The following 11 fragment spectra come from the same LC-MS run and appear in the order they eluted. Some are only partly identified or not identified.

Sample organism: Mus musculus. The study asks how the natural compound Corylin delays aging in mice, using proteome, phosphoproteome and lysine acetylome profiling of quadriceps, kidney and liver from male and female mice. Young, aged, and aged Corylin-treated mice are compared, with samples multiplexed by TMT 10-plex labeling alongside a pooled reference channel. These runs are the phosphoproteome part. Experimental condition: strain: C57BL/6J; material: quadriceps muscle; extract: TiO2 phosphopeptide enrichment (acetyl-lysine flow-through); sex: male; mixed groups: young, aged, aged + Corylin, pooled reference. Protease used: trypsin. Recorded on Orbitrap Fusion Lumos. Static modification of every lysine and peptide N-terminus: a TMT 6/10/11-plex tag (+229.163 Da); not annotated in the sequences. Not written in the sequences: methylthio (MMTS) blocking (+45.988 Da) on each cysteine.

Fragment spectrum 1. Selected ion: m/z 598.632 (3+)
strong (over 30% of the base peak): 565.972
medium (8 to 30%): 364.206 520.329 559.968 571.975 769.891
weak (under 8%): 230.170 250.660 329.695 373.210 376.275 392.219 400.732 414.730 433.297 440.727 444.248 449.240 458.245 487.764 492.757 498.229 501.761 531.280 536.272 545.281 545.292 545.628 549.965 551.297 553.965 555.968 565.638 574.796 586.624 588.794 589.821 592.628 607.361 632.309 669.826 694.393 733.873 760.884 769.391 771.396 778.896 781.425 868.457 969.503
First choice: NRTGS(+79.97)TSSSSSGK (probable)
Elemental formula: C62[13C]8H123N20[15N]2O30P | Bonds covered: 10 of 12 | Precursor neutral mass: 1792.874 Da
Peaks accounted for: y1 (376.28), y2 (433.30), y3 (520.33), y4 (607.36), y5 (694.39), y6 (781.43), y7 (868.46), y8 (969.50), b2^2 (250.66), b4^2 (329.70), b5-H3PO4^2 (364.21), b6-H3PO4^2 (414.73), b7-H3PO4^2 (458.25), b7-H2O^2 (498.23), b8-H3PO4^2 (501.76), b9-H3PO4^2 (545.28), b10-H3PO4^2 (588.79), b11-H3PO4^2 (632.31), prec-H3PO4^3 (565.97), prec-H2O^3 (592.63), whole tag (230.17)

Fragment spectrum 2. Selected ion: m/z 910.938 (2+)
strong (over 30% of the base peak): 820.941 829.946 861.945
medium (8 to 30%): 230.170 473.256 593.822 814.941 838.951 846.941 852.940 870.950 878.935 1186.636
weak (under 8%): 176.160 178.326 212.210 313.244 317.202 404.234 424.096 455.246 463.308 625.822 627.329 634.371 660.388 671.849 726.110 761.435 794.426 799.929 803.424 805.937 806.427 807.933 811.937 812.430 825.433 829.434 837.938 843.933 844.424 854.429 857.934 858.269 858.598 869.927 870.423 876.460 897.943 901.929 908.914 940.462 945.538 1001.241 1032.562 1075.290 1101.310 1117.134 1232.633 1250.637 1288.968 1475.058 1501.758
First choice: SSS(+79.97)PGRDTM(+15.99)NSK (confident)
Elemental formula: C64[13C]8H124N19[15N]2O29PS | Bonds covered: 6 of 11 | Precursor neutral mass: 1819.861 Da
Peaks accounted for: y2 (463.31), y5 (825.43), y6 (940.46), y9 (1250.64), y9^2 (625.82), b1 (317.20), b2 (404.23), y4-CH4SO (660.39), y5-CH4SO (761.44), y6-CH4SO (876.46), y7-CH4SO (1032.56), y9-CH4SO (1186.64), y9-H2O (1232.63), y9-CH4SO^2 (593.82), b3-H3PO4 (473.26), b5-H3PO4 (627.33), prec-H3PO4^2 (861.95), prec-CH4SO^2 (878.94), prec-H2O^2 (901.93), whole tag (230.17)

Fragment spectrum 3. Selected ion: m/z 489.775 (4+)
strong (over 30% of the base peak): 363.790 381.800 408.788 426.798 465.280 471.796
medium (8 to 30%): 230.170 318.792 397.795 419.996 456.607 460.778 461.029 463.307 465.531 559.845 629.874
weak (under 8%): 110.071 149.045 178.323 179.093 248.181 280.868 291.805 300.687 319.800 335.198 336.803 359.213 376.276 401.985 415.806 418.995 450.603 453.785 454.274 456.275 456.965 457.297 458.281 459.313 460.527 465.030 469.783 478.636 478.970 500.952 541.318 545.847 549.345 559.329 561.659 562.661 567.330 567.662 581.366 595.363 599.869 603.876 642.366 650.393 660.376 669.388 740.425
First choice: EVTTTKAS(+79.97)HSK (confident)
Elemental formula: C73[13C]12H146N18[15N]3O28P | Bonds covered: 9 of 10 | Precursor neutral mass: 1955.071 Da
Peaks accounted for: y1 (376.28), y2 (463.31), y3^2 (300.69), b1 (359.21), b2 (458.28), b3 (559.33), b4 (660.38), b6^2 (559.85), b7^2 (595.36), y4-H3PO4 (669.39), y4-H3PO4^2 (335.20), y5-H3PO4 (740.43), y6-H3PO4^2 (549.35), y7-H3PO4^2 (599.87), y8-H3PO4^2 (650.39), b3-H2O (541.32), b4-H2O (642.37), b8-H3PO4^2 (629.87), prec-H3PO4^4 (465.28), imm. H (110.07), whole tag (230.17), prec-H3PO4^4 13C (465.53)

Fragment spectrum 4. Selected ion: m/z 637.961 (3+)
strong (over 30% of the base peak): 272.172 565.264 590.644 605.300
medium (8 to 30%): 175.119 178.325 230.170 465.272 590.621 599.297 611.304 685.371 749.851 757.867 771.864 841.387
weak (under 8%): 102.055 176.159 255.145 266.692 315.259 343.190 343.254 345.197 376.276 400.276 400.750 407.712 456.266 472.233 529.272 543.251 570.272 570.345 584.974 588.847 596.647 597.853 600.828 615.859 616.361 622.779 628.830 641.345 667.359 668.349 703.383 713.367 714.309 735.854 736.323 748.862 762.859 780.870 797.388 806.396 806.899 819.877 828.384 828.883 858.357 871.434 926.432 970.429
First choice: LGTS(+79.97)DGEEERQEPR (likely); else LGT(+79.97)SDGEEERQEPR (unlikely)
Precursor neutral mass: 1910.861 Da
Peaks accounted for (top candidate): y1 (175.12), y2 (272.17), y4 (529.27), y5 (685.37), y5^2 (343.19), y6^2 (407.71), y7^2 (472.23), y9^2 (565.26), y10^2 (622.78), b1 (343.25), b2 (400.28), y2-NH3 (255.15), y5-H2O (667.36), y5-NH3 (668.35), y6-NH3 (797.39), y7-NH3 (926.43), y13-H3PO4^2 (736.32), b4-H3PO4 (570.35), b7-H3PO4 (871.43), b12-H3PO4^2 (771.86), a1 (315.26), prec-H3PO4^3 (605.30), int EERQ (543.25), imm. E (102.06), whole tag (230.17)

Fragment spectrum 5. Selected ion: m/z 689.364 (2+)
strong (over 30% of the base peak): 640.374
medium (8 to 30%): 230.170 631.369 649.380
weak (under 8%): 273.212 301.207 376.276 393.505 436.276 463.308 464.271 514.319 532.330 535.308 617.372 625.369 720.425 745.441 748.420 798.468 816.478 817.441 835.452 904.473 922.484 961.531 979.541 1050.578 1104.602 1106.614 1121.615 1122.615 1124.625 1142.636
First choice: AYANVS(+79.97)SK (likely); else AYANVSS(+79.97)K (unlikely)
Precursor neutral mass: 1376.713 Da
Peaks accounted for (top candidate): y1 (376.28), y2 (463.31), b1 (301.21), b2 (464.27), b3 (535.31), b5 (748.42), y3-H3PO4 (532.33), y5-H3PO4 (745.44), y6-H3PO4 (816.48), y7-H3PO4 (979.54), b6-H3PO4 (817.44), b7-H3PO4 (904.47), a1 (273.21), a2 (436.28), a5 (720.43), prec-H3PO4^2 (640.37), whole tag (230.17)

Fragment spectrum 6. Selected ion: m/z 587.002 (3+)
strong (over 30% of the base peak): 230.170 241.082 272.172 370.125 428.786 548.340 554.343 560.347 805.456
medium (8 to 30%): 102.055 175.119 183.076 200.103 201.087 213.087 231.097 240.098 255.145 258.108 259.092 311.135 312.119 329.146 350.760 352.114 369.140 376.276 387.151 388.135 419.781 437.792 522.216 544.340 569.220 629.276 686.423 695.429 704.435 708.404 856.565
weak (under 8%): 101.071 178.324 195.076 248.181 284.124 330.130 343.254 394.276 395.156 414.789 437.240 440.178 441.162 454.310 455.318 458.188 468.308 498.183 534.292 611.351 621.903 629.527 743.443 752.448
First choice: LKSS(+79.97)PPPLEPR (confident)
Elemental formula: C71[13C]8H134N17[15N]2O23P | Bonds covered: 8 of 10 | Precursor neutral mass: 1757.984 Da
Peaks accounted for: y1 (175.12), y2 (272.17), y5 (611.35), y6 (708.40), y7 (805.46), b1 (343.25), b2^2 (350.76), b3^2 (394.28), y2-NH3 (255.15), b4-H3PO4 (856.57), b4-H3PO4^2 (428.79), b9-H3PO4^2 (695.43), prec-H3PO4^3 (554.34), int PPLE (437.24), int PPPLE (534.29), imm. E (102.06), whole tag (230.17)

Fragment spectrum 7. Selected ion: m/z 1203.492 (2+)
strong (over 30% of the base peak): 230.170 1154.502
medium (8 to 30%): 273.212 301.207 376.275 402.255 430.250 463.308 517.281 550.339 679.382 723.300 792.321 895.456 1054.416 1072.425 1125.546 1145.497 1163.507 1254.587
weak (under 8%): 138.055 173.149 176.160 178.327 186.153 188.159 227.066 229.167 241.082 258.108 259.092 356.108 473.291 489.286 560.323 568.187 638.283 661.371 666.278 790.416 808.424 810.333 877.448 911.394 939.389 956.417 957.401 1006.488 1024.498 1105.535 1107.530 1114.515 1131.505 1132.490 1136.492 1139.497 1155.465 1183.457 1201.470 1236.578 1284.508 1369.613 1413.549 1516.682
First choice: AESCGS(+79.97)FDETESEESSK (confident)
Elemental formula: C88[13C]8H151N20[15N]2O43PS2 | Bonds covered: 16 of 16 | Precursor neutral mass: 2404.969 Da
Peaks accounted for: y1 (376.28), y2 (463.31), y3 (550.34), y4 (679.38), y5 (808.42), y6 (895.46), y7 (1024.50), y8 (1125.55), y9 (1254.59), y10 (1369.61), y11 (1516.68), b1 (301.21), b2 (430.25), b3 (517.28), b4 (666.28), b5 (723.30), y4-H2O (661.37), y5-H2O (790.42), y6-H2O (877.45), y7-H2O (1006.49), y8-H2O (1107.53), y9-H2O (1236.58), b6-H3PO4 (792.32), b7-H3PO4 (939.39), b8-H3PO4 (1054.42), b9-H3PO4 (1183.46), b10-H3PO4 (1284.51), b11-H3PO4 (1413.55), a1 (273.21), a2 (402.26), a3 (489.29), a4 (638.28), prec-H3PO4^2 (1154.50), int EE-H2O (241.08), int EE (259.09), whole tag (230.17)

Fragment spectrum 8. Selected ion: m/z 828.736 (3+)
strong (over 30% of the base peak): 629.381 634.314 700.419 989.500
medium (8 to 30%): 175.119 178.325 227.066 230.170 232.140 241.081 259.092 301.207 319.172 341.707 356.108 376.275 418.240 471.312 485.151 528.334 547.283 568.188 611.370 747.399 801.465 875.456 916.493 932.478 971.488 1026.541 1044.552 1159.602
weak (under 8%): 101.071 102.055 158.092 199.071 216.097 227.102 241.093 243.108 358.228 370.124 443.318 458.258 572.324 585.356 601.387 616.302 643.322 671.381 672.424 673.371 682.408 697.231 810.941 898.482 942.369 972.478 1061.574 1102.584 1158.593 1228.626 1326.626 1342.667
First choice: AGLGTAESQNS(+79.97)GLGGQLSEVSGR (confident)
Elemental formula: C95[13C]4H168N30[15N]O41P | Bonds covered: 21 of 22 | Precursor neutral mass: 2483.186 Da
Peaks accounted for: y1 (175.12), y2 (232.14), y3 (319.17), y4 (418.24), y5 (547.28), y6 (634.31), y7 (747.40), y8 (875.46), y9 (932.48), y10 (989.50), y11 (1102.58), y12 (1159.60), b1 (301.21), b2 (358.23), b3 (471.31), b4 (528.33), b5 (629.38), b6 (700.42), b8 (916.49), b9 (1044.55), b10 (1158.59), y1-NH3 (158.09), y6-H2O (616.30), y10-H2O (971.49), y10-NH3 (972.48), y13-H3PO4 (1228.63), y14-H3PO4 (1342.67), b5-H2O (611.37), b6-H2O (682.41), b8-H2O (898.48), b9-H2O (1026.54), a3 (443.32), a5 (601.39), a6 (672.42), int SQ (216.10), int QN (243.11), imm. Q (101.07), imm. E (102.06), whole tag (230.17)

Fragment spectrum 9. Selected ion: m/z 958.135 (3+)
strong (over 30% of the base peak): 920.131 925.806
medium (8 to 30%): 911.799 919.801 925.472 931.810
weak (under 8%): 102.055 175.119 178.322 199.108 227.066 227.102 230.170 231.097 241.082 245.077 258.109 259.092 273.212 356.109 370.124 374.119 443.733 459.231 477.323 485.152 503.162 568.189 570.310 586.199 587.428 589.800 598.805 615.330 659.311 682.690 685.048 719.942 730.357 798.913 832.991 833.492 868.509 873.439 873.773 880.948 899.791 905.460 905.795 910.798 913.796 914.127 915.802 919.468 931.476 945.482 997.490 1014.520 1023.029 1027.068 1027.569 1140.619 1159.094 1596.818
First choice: GQAEDRQPVTVADYISRAES(+79.97)QSR (possible); else GQAEDRQPVTVADYISRAESQS(+79.97)R (unlikely)
Precursor neutral mass: 2871.383 Da
Peaks accounted for (top candidate): y1 (175.12), b4 (615.33), b5 (730.36), b6^2 (443.73), b7 (1014.52), b13 (1596.82), b13^2 (798.91), y4-H3PO4 (459.23), y6-H3PO4 (659.31), y10-H3PO4^2 (589.80), y16-H3PO4^2 (880.95), y18-H3PO4^2 (1023.03), b7-NH3 (997.49), prec-H3PO4^3 (925.47), imm. E (102.06), whole tag (230.17)

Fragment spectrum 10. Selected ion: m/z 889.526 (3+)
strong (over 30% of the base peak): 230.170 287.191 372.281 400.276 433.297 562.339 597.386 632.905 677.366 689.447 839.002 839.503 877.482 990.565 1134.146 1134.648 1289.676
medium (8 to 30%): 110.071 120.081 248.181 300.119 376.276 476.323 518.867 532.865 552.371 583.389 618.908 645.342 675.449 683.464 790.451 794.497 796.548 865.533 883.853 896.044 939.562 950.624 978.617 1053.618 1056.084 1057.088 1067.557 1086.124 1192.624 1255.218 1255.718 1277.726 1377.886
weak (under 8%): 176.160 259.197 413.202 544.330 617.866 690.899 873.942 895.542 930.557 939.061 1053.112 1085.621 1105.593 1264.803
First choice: GIPPKIEALPSDISIDEGK (confident)
Elemental formula: C112[13C]12H207N24[15N]3O36 | Bonds covered: 17 of 18 | Precursor neutral mass: 2665.556 Da
Peaks accounted for: y1 (376.28), y2 (433.30), y3 (562.34), y4 (677.37), y5 (790.45), y6 (877.48), y7 (990.57), y8 (1105.59), y9 (1192.62), y10 (1289.68), y10^2 (645.34), y16^2 (1085.62), y17^2 (1134.15), b1 (287.19), b2 (400.28), b5^2 (476.32), b6^2 (532.87), b7^2 (597.39), b8 (1264.80), b8^2 (632.91), b9 (1377.89), b9^2 (689.45), b12^2 (839.00), b13^2 (895.54), b14^2 (939.06), b16^2 (1053.11), y3-H2O (544.33), a1 (259.20), a2 (372.28), prec-NH3^3 (883.85), int PSD (300.12), int LPSD (413.20), int PPK (552.37), int PPKIE (794.50), int PPKIEA (865.53), whole tag (230.17), b12^2 13C (839.50), b13^2 13C (896.04), b14^2 13C (939.56), b16^2 13C (1053.62), y16^2 13C (1086.12), y17^2 13C (1134.65)

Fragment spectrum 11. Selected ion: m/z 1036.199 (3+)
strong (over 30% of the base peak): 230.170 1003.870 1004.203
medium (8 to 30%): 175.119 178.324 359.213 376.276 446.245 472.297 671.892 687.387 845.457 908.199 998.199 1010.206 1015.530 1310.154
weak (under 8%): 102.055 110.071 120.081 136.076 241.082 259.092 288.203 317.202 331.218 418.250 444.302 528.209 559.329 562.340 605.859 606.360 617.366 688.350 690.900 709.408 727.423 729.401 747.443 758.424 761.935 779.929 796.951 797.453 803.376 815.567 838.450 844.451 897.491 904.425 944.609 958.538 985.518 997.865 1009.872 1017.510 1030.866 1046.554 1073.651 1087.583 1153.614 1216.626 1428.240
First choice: SELQASLEEAEAS(+79.97)LEHEEGKILR (confident)
Elemental formula: C124[13C]8H219N32[15N]2O49P | Bonds covered: 15 of 22 | Precursor neutral mass: 3105.575 Da
Peaks accounted for: y1 (175.12), y2 (288.20), y5 (815.57), y6 (944.61), y7 (1073.65), y8^2 (605.86), b1 (317.20), b2 (446.25), b3 (559.33), b4 (687.39), b5 (758.42), b6 (845.46), b7 (958.54), b8 (1087.58), b9 (1216.63), y12-H3PO4^2 (796.95), a2 (418.25), imm. E (102.06), imm. H (110.07), whole tag (230.17), y8^2 13C (606.36)